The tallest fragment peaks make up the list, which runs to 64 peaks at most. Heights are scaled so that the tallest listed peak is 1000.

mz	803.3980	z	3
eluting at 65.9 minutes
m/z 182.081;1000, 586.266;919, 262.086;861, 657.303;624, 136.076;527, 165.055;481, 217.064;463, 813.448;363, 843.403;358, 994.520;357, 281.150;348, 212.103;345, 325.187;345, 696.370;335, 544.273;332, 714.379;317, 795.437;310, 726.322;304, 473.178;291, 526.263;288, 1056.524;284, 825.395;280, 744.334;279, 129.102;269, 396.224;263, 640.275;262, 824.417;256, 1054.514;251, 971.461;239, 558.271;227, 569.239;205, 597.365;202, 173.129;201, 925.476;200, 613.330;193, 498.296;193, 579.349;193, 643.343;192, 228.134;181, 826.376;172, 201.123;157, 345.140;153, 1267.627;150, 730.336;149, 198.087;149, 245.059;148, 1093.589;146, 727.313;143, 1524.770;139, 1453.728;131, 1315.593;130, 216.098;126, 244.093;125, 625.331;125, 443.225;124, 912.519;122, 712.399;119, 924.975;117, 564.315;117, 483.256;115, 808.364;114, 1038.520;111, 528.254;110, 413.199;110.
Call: M(ox)NPNIASVQTNEVGLKQADTVY
Posterior probability: 99%
Mods: oxidation on M1; Elemental formula: C102H166N28O37S; Theoretical neutral mass: 2407.1689 Da; Error: +1.3 ppm; Source protein: Carbamoyl-phosphate synthase [ammonia], mitochondrial (CPS1, P31327); Protein positions: 462-483; Taxon: Homo sapiens; Neutral mass: 2407.172 Da; Stretches of unproven order: M1-N2, P3-N4, T10-E12, G14-L15, K16-T20
Fragment assignments: 182.081: y1; 281.150: y2; 824.417: y7; 994.520: y9; 1093.589: y10; 262.086: b2; 473.178: b4; 586.266: b5; 657.303: b6; 744.334: b7; 843.403: b8; 971.461: b9; 1315.593: b12; 198.087: b2-CH4SO; 245.059: b2-NH3; 569.239: b5-NH3; 640.275: b6-NH3; 726.322: b7-H2O; 727.313: b7-NH3; 825.395: b8-H2O; 826.376: b8-NH3; 558.271: a5; 173.129: int TV-CO; 201.123: int TV; 212.103: int NP; 216.098: int TN; 228.134: int NI; 244.093: int NE; 325.187: int PNI; 345.140: int TNE; 396.224: int PNIA; 443.225: int VQTN; 483.256: int PNIAS; 136.076: Y immonium

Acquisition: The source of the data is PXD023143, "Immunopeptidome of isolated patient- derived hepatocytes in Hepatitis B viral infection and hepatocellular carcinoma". Organism: Homo sapiens. The sample: extract: HLA-I bound peptides (immunoprecipitation). The analysis was done without digesting the sample with a protease. Instrument: Orbitrap Fusion Lumos, HCD.